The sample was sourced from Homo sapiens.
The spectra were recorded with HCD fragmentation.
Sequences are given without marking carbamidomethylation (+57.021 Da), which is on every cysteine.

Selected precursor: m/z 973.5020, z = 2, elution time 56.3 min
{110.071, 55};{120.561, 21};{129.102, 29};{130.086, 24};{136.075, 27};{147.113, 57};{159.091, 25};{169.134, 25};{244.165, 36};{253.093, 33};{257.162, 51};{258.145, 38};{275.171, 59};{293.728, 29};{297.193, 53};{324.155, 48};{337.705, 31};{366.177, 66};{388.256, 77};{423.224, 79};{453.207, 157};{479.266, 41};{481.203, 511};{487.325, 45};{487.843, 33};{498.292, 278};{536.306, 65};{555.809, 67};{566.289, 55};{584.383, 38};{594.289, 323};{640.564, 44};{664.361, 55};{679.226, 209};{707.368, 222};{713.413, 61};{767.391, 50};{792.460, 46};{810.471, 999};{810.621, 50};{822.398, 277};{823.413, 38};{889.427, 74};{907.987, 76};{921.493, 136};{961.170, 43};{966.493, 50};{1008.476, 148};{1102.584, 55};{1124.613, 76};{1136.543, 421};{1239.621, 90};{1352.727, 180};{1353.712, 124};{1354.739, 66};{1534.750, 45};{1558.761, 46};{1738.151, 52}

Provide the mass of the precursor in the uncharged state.
1944.989 Da [(m/z − 1.00728) × 2].

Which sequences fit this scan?
1. DIDHILDWQPPEVIQK (99%)

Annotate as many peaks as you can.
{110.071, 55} Imm-H;{120.561, 21} ?;{129.102, 29} y1-H2O;{130.086, 24} y1-NH3;{136.075, 27} ?;{147.113, 57} y1;{159.091, 25} Imm-W;{169.134, 25} ?;{244.165, 36} ?;{253.093, 33} internal-DH;{257.162, 51} y2-H2O;{258.145, 38} y2-NH3;{275.171, 59} y2;{293.728, 29} ?;{297.193, 53} ?;{324.155, 48} internal-PPE;{337.705, 31} ?;{366.177, 66} internal-IDH;{388.256, 77} y3;{423.224, 79} internal-PPEV;{453.207, 157} a4;{479.266, 41} ?;{481.203, 511} b4;{487.325, 45} y4;{487.843, 33} ?;{498.292, 278} ?;{536.306, 65} internal-PPEVI;{555.809, 67} ?;{566.289, 55} a5;{584.383, 38} ?;{594.289, 323} b5;{640.564, 44} ?;{664.361, 55} internal-PPEVIQ;{679.226, 209} ?;{707.368, 222} b6;{713.413, 61} y6;{767.391, 50} ?;{792.460, 46} y7-H2O;{810.471, 999} y7;{810.621, 50} ?;{822.398, 277} b7;{823.413, 38} ?;{889.427, 74} ?;{907.987, 76} ?;{921.493, 136} y8-NH3;{961.170, 43} ?;{966.493, 50} ?;{1008.476, 148} b8;{1102.584, 55} ?;{1124.613, 76} y9;{1136.543, 421} b9;{1239.621, 90} y10;{1352.727, 180} y11;{1353.712, 124} ?;{1354.739, 66} ?;{1534.750, 45} ?;{1558.761, 46} b13;{1738.151, 52} ?